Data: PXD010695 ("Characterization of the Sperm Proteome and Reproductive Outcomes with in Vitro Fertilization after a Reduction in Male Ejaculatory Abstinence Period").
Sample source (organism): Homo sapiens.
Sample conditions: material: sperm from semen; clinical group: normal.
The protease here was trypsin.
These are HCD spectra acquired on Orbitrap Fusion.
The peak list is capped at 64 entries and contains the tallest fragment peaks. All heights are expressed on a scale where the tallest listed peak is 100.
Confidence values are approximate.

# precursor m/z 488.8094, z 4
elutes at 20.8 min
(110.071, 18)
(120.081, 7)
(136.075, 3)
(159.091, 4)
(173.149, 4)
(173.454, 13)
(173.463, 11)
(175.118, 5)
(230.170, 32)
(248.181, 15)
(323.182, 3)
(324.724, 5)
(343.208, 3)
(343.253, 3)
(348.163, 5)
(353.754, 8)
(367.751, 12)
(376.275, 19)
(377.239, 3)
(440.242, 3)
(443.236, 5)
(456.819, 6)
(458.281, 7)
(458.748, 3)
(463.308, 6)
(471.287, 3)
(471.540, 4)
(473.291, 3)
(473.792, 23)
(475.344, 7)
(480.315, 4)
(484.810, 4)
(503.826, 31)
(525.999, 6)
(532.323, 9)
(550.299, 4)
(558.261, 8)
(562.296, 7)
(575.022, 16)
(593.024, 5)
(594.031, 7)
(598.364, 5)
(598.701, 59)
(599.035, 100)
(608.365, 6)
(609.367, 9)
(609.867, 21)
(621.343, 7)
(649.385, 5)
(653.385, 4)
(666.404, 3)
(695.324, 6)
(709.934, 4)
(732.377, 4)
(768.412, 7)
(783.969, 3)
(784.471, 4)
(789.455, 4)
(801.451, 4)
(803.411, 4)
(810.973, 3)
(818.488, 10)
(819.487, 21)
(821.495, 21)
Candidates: {"[+229.1629]-FK[+229.1629]PDK[+229.1629]WSK[+229.1629]": "99%"}
Molecular formula: C82[13C]16H154N16[15N]4O20
Calculated mass: 1951.2066 Da
Precursor error: +0.9 ppm
Intensity explained: 26%
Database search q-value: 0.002
Organism: Homo sapiens
Measured neutral mass: 1951.208 Da
Order not fixed by the main ion series: P3-D4
Fragment annotation: [(120.081, "immonium F"), (159.091, "immonium W"), (230.170, "whole tag"), (367.751, "b2 2+"), (376.275, "y1"), (377.239, "b1"), (463.308, "y2"), (473.792, "b4 2+"), (503.826, "y4 2+"), (525.999, "y7 3+"), (609.867, "y6 2+"), (649.385, "y3")]